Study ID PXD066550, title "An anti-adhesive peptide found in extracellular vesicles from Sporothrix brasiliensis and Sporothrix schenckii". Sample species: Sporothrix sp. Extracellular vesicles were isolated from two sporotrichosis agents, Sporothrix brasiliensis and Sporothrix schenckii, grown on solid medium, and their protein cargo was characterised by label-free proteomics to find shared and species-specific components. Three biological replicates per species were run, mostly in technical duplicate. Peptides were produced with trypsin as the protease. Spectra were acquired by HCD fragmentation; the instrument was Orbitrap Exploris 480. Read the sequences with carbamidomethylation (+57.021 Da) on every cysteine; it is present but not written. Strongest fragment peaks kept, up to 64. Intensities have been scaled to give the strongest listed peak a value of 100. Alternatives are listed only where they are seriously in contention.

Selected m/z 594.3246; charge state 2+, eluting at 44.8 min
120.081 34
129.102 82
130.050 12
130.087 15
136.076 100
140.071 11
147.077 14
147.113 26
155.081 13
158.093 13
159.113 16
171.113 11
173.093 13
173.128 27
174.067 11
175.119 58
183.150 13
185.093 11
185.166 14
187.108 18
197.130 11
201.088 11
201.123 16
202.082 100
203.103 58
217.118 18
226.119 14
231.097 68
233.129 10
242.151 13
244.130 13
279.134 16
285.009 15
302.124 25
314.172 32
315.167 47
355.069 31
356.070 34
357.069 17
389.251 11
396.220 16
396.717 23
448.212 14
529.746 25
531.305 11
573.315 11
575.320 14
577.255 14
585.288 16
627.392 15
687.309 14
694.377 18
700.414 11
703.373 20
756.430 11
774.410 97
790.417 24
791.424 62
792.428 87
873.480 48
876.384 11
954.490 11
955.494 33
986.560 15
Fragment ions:
158.093,y1-NH3
175.119,y1
202.082,b2
315.167,b3
389.251,y3
575.320,y5
703.373,y6
774.410,y7
873.480,y8
986.560,y9
Peptide matches:
1. SNLVAQADLTR (0.99)
PTMs: none | Molecular formula: C49H86N16O18 | Matched intensity: 25% | Bond coverage: 7 of 10 | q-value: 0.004 | Neutral mass: 1186.635 Da | Peptide ends: one end was not made by the enzyme